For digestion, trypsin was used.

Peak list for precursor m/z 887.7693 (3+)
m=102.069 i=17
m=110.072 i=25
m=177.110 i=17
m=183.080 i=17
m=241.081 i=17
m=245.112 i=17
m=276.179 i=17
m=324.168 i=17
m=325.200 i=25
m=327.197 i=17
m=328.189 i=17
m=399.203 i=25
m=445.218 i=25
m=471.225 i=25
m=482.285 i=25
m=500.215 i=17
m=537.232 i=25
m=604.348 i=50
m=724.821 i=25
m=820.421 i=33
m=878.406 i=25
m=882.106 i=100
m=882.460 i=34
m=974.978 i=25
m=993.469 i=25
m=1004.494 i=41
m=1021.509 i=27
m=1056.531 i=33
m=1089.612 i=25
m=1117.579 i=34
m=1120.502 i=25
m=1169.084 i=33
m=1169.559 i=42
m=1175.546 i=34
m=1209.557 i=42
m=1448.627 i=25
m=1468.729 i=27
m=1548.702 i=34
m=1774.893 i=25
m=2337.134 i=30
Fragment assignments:
y5: 604.35
y8: 1004.49
y9: 1117.58
y12: 1468.73
y18++: 1120.50
y19: 2337.13
y19++: 1169.08
y20-H2O++: 1209.56
b10-H2O: 1175.55
b14-H2O++: 820.42
b15-NH3++: 878.41
parent-NH3+++: 882.11
internal DVL: 328.19
internal PEYF: 537.23
imm(H): 110.07
Best hit: QPVPEYFNFAHDVLDVWSQLEK (highly likely, 90%)
Matched intensity: 48%; Bond coverage: 6 of 21; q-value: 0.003; Neutral mass: 2660.286 Da